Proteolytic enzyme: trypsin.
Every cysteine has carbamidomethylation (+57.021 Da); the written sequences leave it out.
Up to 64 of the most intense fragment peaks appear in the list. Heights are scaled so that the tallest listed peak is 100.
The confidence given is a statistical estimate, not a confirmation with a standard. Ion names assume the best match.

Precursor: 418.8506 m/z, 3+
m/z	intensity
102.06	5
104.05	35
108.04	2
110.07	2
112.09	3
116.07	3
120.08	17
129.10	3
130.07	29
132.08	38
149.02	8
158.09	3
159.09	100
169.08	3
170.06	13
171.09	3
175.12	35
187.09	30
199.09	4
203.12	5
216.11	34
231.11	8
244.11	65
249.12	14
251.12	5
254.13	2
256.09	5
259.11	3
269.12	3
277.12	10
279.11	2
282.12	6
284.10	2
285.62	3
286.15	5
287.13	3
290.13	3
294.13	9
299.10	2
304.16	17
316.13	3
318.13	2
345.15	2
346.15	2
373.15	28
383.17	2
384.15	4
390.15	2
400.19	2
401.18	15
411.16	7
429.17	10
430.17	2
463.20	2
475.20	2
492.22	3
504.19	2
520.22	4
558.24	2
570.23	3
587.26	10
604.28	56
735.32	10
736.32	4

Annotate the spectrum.
175.12 -> y1; 304.16 -> y2; 604.28 -> y4; 735.32 -> y5; 244.11 -> b2; 373.15 -> b3; 520.22 -> b4; 158.09 -> y1-NH3; 286.15 -> y2-H2O; 287.13 -> y2-NH3; 400.19 -> y3-H2O; 401.18 -> y3-NH3; 587.26 -> y4-NH3; 294.13 -> y4-NH3 2+; 216.11 -> a2; 345.15 -> a3; 492.22 -> a4; 249.12 -> int(EF-CO); 251.12 -> int(FM-CO); 259.11 -> int(EF-H2O); 277.12 -> int(EF); 279.11 -> int(FM); 290.13 -> int(MW-CO); 316.13 -> int(WE); 318.13 -> int(MW); 430.17 -> int(WNE); 463.20 -> int(WEF); 102.06 -> immonium E; 104.05 -> immonium M; 112.09 -> immonium R-NH3; 120.08 -> immonium F; 159.09 -> immonium W

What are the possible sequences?
GWEFMWNER
ID confidence: firm, 99%

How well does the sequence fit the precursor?
Calc. m/z 418.8502, error +0.9 ppm.